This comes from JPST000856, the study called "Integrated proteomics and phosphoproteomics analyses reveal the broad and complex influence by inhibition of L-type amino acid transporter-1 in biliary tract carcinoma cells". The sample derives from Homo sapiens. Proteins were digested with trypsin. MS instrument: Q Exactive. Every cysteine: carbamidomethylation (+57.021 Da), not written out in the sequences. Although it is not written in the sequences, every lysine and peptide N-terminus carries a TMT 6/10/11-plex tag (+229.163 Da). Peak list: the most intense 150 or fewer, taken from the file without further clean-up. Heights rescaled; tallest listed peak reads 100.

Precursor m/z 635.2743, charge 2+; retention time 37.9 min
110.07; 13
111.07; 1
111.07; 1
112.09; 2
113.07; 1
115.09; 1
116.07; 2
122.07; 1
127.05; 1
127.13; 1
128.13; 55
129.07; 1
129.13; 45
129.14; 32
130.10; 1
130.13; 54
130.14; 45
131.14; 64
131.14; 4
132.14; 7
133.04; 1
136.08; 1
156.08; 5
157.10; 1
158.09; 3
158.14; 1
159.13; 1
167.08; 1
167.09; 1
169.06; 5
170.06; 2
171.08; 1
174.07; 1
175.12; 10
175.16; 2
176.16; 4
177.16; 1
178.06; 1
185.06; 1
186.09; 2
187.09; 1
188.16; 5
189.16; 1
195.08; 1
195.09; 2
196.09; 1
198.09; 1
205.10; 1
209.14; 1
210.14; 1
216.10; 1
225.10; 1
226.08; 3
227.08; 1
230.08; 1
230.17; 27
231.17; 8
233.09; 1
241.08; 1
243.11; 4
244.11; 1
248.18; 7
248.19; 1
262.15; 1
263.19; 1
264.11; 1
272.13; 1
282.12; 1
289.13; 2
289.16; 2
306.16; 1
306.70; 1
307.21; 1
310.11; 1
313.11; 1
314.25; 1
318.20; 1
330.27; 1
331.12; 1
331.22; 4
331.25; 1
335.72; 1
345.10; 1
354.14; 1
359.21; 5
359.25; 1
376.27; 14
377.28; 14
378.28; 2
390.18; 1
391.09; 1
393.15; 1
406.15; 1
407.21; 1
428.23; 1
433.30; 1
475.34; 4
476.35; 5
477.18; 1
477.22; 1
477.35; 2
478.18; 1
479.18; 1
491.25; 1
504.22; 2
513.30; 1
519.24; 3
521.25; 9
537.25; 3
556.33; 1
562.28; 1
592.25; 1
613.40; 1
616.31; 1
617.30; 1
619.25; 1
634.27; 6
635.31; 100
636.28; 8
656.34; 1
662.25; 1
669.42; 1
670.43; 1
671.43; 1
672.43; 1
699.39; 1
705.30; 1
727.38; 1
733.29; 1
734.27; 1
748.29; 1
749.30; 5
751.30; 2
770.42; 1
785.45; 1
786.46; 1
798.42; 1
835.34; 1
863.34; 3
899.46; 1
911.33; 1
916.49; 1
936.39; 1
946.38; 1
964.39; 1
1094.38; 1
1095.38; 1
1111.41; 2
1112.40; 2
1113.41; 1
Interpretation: ECN(+0.98)DNTMR 85%
Modified residues: deamidation on N3
Elemental formula: C45[13C]4H81N14[15N]O20S2
Calculated mass: 1268.5328 Da
Share of listed intensity explained: 59%
Bonds covered: 6 of 7
Observed mass: 1268.534 Da
Annotated peaks: 175.12 is y1 | 306.16 is y2 | 407.21 is y3 | 521.25 is y4 | 751.30 is y6 | 911.33 is y7 | 359.21 is b1 | 519.24 is b2 | 749.30 is b4 | 863.34 is b5 | 964.39 is b6 | 158.09 is y1-NH3 | 289.13 is y2-NH3 | 390.18 is y3-NH3 | 504.22 is y4-NH3 | 619.25 is y5-NH3 | 733.29 is y6-H2O | 734.27 is y6-NH3 | 946.38 is b6-H2O | 331.22 is a1 | 491.25 is a2 | 835.34 is a5 | 936.39 is a6 | 313.11 is internal-DNT-H2O | 331.12 is internal-DNT | 345.10 is internal-N(+0.98)DN | 391.09 is internal-CN(+0.98)D | 112.09 is imm R-NH3 | 133.04 is imm C(cam) | 230.17 is cleaved tag | 127.13 is reporter ion | 128.13 is reporter ion | 129.13 is reporter ion | 129.14 is reporter ion | 130.13 is reporter ion | 130.14 is reporter ion | 131.14 is reporter ion | 131.14 is reporter ion | 132.14 is reporter ion 13C | 231.17 is cleaved tag 13C